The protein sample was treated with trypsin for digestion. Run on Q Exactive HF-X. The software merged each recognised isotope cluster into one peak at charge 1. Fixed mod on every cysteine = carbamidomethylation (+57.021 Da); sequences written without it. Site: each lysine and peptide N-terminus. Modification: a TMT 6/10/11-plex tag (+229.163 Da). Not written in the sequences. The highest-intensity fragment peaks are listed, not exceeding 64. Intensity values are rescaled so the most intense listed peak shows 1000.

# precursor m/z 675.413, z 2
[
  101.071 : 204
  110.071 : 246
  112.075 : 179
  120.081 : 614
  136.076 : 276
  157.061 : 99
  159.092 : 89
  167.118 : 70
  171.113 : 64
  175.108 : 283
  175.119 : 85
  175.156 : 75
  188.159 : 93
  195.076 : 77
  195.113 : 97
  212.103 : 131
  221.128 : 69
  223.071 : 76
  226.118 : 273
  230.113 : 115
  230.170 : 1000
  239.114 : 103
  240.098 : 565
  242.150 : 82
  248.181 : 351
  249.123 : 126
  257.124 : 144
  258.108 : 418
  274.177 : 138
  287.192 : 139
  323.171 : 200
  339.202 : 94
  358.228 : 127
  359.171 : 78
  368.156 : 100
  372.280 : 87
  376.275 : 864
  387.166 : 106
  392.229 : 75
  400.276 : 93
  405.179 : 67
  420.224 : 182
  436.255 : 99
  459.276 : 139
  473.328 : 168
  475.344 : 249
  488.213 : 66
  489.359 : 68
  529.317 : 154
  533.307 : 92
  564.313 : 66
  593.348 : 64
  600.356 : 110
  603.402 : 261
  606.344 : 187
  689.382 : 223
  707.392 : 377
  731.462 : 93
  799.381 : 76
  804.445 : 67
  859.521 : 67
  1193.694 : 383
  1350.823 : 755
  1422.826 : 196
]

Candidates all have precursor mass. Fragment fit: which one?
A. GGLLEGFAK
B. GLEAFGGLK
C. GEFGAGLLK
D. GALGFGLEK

Best fit: B
A count of matched b and y ions gives 2 for A, 8 for B, 3 for C and 3 for D.

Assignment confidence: 99%
Fragment ions:
immonium F: 120.08
intact tag: 230.17
b1: 287.19
a2: 372.28
y1: 376.28
b2: 400.28
y2: 489.36
b3: 529.32
b4: 600.36
y4: 603.40
b6: 804.45